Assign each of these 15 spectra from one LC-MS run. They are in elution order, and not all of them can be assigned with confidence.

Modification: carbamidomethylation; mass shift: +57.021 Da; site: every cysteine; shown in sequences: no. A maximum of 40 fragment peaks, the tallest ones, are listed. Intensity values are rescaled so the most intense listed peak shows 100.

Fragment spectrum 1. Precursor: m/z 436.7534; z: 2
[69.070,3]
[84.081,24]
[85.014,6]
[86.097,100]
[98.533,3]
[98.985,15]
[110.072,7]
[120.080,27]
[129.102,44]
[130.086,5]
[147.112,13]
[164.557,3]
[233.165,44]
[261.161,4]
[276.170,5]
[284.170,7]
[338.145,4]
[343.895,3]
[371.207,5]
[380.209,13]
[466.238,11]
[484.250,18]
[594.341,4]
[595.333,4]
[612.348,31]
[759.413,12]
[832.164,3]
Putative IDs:
1. IFKAEHK (fairly high, 90%)
Formula: C41H65N11O10
Precursor neutral mass: 871.492 Da
Residues whose order the peaks leave open: A4-E5
Fragment annotation: immonium K-NH3 84.081; immonium L/I 86.097; immonium H 110.072; immonium F 120.080; y1-H2O 129.102; y1-NH3 130.086; y1 147.112; a2 233.165; b2 261.161; FK internal 276.170; y2 284.170; AEH internal 338.145; y6-H2O++ 371.207; y6++ 380.209; y4-H2O 466.238; y4 484.250; y5-H2O 594.341; y5 612.348; y6 759.413

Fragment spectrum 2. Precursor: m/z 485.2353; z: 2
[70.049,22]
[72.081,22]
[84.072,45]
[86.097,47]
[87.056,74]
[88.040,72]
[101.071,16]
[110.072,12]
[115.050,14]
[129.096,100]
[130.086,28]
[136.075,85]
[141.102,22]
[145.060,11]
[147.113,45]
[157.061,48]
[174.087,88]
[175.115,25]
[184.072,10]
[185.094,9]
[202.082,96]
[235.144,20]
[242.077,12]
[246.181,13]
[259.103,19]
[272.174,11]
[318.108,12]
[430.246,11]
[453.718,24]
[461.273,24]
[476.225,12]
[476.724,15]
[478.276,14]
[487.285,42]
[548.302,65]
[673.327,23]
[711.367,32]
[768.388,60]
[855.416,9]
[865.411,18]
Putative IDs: none found
Precursor neutral mass: 968.456 Da

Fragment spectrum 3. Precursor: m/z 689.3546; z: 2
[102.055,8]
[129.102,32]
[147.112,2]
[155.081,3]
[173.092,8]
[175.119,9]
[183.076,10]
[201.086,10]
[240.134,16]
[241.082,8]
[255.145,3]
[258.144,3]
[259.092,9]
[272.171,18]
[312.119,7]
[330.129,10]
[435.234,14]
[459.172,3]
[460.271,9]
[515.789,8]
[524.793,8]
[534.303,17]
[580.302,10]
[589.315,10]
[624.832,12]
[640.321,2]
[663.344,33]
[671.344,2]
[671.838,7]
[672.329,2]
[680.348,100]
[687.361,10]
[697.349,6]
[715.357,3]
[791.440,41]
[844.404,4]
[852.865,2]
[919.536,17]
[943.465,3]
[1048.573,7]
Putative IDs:
1. EAEEKKEVYPR (high, 99%)
Formula: C60H96N16O21
Source protein: aminocyclopropanecarboxylate oxidase (A0A1L2FNE0)
Precursor neutral mass: 1376.695 Da
Residues whose order the peaks leave open: none
Fragment annotation: a1 102.055; a2 173.092; y1 175.119; b2-H2O 183.076; b2 201.086; EK-H2O internal 240.134; EE-H2O internal 241.082; y2-NH3 255.145; EK internal 258.144; EE internal 259.092; y2 272.171; b3-H2O 312.119; b3 330.129; y3 435.234; b4 459.172; y7++ 460.271; y8-H2O++ 515.789; y8++ 524.793; y4 534.303; y9-H2O++ 580.302; y9++ 589.315; y10++ 624.832; y5 663.344; parent-H2O++ 680.348; a6 687.361; b6-H2O 697.349; b6 715.357; y6 791.440; b7 844.404; y7 919.536; b8 943.465; y8 1048.573

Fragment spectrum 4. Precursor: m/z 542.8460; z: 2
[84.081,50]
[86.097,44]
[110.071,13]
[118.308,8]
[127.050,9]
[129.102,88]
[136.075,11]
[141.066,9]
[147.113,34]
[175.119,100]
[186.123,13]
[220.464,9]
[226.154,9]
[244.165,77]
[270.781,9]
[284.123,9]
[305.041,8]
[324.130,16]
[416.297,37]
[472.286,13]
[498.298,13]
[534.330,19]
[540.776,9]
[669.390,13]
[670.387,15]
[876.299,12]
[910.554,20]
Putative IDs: unassigned
Precursor neutral mass: 1083.677 Da

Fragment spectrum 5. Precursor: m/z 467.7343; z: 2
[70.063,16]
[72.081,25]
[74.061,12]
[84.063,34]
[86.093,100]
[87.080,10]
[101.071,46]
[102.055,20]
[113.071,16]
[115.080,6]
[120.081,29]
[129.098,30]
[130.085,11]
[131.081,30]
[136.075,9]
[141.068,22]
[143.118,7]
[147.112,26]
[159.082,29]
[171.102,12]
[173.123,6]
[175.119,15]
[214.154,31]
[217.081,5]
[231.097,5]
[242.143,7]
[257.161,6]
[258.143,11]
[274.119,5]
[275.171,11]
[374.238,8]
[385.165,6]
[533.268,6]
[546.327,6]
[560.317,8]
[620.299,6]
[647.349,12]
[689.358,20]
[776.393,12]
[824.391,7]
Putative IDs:
1. GTESWVQK (high, 98%)
Formula: C41H63N11O14
Precursor neutral mass: 933.454 Da
Residues whose order the peaks leave open: G1-T2
Fragment annotation: immonium V 72.081; immonium T 74.061; immonium Q 101.071; immonium E 102.055; y1-NH3 130.085; a2 131.081; b2-H2O 141.068; y1 147.112; y2-H2O 257.161; y2-NH3 258.143; y2 275.171; y3 374.238; y4 560.317; y5 647.349; y6 776.393

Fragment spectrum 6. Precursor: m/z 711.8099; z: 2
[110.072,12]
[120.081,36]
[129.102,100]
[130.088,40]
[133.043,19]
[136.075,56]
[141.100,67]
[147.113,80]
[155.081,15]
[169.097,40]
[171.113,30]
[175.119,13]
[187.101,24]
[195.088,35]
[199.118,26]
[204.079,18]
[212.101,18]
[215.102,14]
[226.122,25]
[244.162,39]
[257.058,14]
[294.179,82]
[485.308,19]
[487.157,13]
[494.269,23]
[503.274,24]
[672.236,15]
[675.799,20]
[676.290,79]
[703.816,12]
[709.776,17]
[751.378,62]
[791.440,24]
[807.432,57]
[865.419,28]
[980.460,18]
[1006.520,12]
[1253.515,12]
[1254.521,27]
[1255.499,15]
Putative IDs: unassigned
Precursor neutral mass: 1421.605 Da

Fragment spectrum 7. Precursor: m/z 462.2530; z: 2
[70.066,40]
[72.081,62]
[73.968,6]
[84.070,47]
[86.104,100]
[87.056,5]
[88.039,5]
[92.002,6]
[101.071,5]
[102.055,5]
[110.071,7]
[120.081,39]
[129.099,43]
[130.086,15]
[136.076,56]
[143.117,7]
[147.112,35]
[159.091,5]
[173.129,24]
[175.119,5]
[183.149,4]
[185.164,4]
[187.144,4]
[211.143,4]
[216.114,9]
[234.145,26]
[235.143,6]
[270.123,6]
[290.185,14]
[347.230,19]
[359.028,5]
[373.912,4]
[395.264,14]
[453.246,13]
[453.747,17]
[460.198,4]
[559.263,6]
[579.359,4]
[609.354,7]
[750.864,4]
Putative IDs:
1. QWYVLSK (medium, 65%)
2. other (very low, 35%)
Precursor neutral mass: 922.491 Da
Fragment annotation: immonium V 72.081; a1 101.071; y1-NH3 130.086; immonium Y 136.076; y1 147.112; immonium W 159.091; y2 234.145; y3 347.230; parent-H2O++ 453.246; parent-NH3++ 453.747; b3-H2O 460.198; b4-H2O 559.263; y5 609.354

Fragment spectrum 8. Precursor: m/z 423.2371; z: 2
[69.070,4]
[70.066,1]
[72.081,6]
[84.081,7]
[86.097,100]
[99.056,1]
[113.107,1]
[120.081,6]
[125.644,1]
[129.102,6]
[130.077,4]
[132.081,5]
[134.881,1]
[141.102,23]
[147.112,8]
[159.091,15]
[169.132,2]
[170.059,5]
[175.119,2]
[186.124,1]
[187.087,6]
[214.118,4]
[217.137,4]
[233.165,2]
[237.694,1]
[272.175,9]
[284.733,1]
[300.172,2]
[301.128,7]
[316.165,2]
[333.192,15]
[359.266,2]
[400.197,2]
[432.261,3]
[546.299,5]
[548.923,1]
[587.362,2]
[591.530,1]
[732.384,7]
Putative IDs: unidentified
Precursor neutral mass: 844.460 Da

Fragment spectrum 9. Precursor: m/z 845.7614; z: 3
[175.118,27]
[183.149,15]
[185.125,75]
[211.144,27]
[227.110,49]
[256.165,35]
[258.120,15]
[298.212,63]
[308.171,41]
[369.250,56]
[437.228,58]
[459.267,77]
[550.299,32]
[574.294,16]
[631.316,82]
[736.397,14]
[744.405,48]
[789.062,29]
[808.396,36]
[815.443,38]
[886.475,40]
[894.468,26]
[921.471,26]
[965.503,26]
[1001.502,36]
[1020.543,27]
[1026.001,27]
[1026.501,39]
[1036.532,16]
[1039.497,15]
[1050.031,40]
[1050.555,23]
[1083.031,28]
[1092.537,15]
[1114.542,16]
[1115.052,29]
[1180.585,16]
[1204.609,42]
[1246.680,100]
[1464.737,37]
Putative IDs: no peptide assigned
Precursor neutral mass: 2534.262 Da

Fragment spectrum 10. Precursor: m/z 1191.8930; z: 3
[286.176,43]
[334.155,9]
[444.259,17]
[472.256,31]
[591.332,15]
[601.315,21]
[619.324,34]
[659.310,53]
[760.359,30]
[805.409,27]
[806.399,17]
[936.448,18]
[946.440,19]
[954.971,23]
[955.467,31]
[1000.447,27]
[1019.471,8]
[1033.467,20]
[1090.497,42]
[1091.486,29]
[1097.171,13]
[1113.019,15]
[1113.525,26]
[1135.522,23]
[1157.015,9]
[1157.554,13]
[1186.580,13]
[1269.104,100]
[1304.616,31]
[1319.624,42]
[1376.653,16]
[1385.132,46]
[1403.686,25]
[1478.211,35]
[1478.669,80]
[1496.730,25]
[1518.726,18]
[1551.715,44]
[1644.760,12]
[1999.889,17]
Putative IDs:
1. TALWFWMTPQSPKPSCHDVITGSWTPSNADR (high, 99%)
Formula: C160H233N43O47S2
Source protein: chitinase (GSMUA_190570.1, A0A804IH58)
Precursor neutral mass: 3572.657 Da
Residues whose order the peaks leave open: T1-L3, P9-S11, P12-K13, P14-H17, I20-T21, P26-R31
Fragment annotation: b3 286.176; WF internal 334.155; a4 444.259; b4 472.256; a5 591.332; b5-H2O 601.315; b5 619.324; y6 659.310; y7 760.359; b6 805.409; b7 936.448; y8 946.440; y18++ 1000.447; b8-H2O 1019.471; y9 1033.467; y10 1090.497; y20++ 1113.019; y20++ isotope 1113.525; b19++ 1135.522; y23++ 1269.104; y12 1304.616; y24++ 1319.624; y25-NH3++ 1376.653; y25++ 1385.132; y13 1403.686; y14 1518.726; y27++ 1551.715; y28++ 1644.760; y18 1999.889

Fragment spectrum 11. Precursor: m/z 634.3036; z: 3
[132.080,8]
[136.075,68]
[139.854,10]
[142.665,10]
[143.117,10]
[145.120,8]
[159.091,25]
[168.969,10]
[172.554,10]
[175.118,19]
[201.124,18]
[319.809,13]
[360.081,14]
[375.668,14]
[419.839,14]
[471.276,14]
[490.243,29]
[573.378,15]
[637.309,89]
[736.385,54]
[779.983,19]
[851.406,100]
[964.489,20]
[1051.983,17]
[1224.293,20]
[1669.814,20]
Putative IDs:
1. QCKYEDLLDVFWER (fairly high, 90%)
Formula: C86H125N21O26S
Source protein: peptide-methionine (S)-S-oxide reductase (GSMUA_03730.1, A0A804LAA4)
Precursor neutral mass: 1899.889 Da
Residues whose order the peaks leave open: Q1-L7, W12-E13
Fragment annotation: immonium Y 136.075; immonium W 159.091; y1 175.118; y3 490.243; y4 637.309; y5 736.385; y6 851.406; y7 964.489

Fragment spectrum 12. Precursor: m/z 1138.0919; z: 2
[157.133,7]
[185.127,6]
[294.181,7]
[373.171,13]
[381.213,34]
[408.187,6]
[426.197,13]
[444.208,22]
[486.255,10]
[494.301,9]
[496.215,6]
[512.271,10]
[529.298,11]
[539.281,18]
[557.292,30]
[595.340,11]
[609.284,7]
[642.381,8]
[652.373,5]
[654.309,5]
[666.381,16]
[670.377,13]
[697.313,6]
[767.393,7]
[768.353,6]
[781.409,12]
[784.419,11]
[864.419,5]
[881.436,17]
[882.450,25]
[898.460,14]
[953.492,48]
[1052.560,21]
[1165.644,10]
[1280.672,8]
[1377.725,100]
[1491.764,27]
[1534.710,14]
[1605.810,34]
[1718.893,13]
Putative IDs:
1. AIGSDLLNNPDLVATDATISFK (high, 99%)
Formula: C100H163N25O35
Precursor neutral mass: 2274.169 Da
Residues whose order the peaks leave open: A1-I2, G3-D5, F21-K22
Fragment annotation: a2 157.133; b2 185.127; y2 294.181; IGSD internal 373.171; y3 381.213; b5-H2O 426.197; b5 444.208; y4 494.301; a6 529.298; b6-H2O 539.281; b6 557.292; y5 595.340; a7 642.381; y6 666.381; b7 670.377; b8-NH3 767.393; y7 781.409; b8 784.419; b9-NH3 881.436; y8 882.450; b9 898.460; y9 953.492; y10 1052.560; y11 1165.644; y12 1280.672; y13 1377.725; y14 1491.764; y15 1605.810; y16 1718.893

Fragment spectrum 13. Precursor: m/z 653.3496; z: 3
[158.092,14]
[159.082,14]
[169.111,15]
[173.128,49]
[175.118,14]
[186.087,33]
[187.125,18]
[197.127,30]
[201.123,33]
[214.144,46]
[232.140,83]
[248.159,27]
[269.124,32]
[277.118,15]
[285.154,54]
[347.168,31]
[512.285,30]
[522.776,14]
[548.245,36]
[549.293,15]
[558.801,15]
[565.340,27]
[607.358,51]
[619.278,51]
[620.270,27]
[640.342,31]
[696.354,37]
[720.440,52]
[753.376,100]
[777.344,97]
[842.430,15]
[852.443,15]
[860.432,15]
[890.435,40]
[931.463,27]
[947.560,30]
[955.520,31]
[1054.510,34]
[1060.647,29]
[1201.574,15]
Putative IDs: none found
Precursor neutral mass: 1957.027 Da

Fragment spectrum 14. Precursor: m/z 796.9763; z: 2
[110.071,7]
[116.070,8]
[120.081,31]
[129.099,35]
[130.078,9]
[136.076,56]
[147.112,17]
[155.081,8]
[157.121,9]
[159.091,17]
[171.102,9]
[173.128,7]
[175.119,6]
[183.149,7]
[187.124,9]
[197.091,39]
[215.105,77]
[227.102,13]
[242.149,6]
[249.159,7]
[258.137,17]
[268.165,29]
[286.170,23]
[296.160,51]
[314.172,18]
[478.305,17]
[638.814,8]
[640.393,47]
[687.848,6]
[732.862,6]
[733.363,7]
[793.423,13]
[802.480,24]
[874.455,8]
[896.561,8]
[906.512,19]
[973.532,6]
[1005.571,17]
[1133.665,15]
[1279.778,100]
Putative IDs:
1. [Acetyl]-ATVPGPLIWEIVKK (low, 55%)
2. other (low, 45%)
Precursor neutral mass: 1591.938 Da
Fragment annotation: y1 147.112; PG internal 155.081; immonium W 159.091; b2-H2O 197.091; b2 215.105; GPL internal 268.165; b3-H2O 296.160; b3 314.172; PGPLI internal 478.305; y11++ 640.393; y6 802.480; y11 1279.778

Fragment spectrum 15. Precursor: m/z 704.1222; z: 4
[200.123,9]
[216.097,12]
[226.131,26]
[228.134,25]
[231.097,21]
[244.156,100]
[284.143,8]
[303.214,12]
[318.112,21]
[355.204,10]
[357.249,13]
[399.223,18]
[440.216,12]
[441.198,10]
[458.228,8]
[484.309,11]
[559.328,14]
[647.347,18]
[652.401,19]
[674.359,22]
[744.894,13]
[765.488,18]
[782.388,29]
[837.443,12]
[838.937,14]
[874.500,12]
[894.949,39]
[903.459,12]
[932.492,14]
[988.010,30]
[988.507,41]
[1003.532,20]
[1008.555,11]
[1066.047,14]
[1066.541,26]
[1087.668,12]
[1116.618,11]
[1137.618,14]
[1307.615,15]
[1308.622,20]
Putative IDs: none found
Precursor neutral mass: 2812.460 Da

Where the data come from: Biological source: Musa AAB Group. Sample details: material: fruit pulp; extract: phenol extraction, ammonium acetate precipitation, tryptic digest. Proteins were cut into peptides with trypsin. Data were collected on Q Exactive.